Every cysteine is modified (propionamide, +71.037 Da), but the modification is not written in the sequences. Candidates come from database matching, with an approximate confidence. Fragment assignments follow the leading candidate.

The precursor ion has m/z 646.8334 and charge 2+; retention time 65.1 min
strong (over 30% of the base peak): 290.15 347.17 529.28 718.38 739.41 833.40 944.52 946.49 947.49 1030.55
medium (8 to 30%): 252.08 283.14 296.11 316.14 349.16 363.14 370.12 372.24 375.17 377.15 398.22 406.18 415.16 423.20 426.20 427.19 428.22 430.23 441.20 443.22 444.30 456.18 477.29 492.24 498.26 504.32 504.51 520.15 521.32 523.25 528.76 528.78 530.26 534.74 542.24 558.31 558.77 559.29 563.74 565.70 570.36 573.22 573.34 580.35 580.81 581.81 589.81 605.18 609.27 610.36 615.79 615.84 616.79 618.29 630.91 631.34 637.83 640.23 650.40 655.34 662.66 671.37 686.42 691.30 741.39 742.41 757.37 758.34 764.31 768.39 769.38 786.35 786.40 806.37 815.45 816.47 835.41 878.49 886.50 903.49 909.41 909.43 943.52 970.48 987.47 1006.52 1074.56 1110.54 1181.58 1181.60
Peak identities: 290.15 (y2), 631.34 (y5), 718.38 (y6), 833.40 (y7), 946.49 (y8), 1074.56 (y9), 347.17 (b3), 528.78 (y9-H2O^2), 529.28 (y9-NH3^2), 637.83 (precursor-H2O^2)
Likeliest peptide: FAQLDSIIDDR (high)
Calculated mass: 1291.6408 Da
Precursor error: +8.8 ppm
From protein: Lambda-crystallin homolog (CRYL1, Q9Y2S2)
Protein positions: 106-116
Taxon: Homo sapiens
Neutral mass: 1291.652 Da
Cleavage: one end was not made by the enzyme
Order not fixed by the main ion series: F1-A2, I7-D9, D10-R11

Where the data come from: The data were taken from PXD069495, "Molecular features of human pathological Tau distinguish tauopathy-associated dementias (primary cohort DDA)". Sample: Homo sapiens. Experimental condition: material: cerebral cortex; clinical group: Alzheimer disease; extract: sarkosyl-insoluble fraction. Protein cleavage by trypsin. Acquisition instrument: timsTOF Pro.